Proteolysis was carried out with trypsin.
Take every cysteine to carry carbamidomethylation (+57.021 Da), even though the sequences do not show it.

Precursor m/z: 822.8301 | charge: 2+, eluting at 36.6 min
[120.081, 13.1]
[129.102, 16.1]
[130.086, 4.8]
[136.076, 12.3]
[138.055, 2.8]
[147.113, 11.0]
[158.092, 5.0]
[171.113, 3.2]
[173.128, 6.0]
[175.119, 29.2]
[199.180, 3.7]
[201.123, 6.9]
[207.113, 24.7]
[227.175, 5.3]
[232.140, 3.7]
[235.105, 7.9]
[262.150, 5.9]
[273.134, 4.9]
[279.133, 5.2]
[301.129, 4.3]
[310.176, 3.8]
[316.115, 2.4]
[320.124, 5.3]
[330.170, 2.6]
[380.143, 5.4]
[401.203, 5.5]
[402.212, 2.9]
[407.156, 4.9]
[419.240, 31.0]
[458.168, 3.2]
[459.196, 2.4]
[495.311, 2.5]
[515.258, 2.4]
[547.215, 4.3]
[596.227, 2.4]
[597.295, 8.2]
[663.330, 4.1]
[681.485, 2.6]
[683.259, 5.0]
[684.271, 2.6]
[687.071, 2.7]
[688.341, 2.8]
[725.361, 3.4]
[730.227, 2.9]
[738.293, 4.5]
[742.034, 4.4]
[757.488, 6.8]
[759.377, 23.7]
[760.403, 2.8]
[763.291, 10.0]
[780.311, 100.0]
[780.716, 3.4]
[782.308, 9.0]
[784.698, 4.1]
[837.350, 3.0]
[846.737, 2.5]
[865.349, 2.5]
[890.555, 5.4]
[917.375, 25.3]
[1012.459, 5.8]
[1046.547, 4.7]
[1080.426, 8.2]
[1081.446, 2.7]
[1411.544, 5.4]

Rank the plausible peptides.
SFGDSAYHPSCTCR
Probability: 99%

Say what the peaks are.
780.311  y6
175.119  y1
917.375  y7
207.113  a2
120.081  immonium F
136.076  immonium Y
763.291  y6-NH3
1080.426  y8
235.105  b2
320.124  int. FGD
158.092  y1-NH3
683.259  y5
273.134  int. YH-CO
407.156  b4
301.129  int. YH
547.215  b6-H2O
837.350  a8
865.349  b8
459.196  y7(2+)
596.227  y4

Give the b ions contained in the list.
b2, b4 and b8.

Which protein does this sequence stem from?
Choline dehydrogenase (A0A5K4F0H9), residues 525 to 538.

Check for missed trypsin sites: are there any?
None present.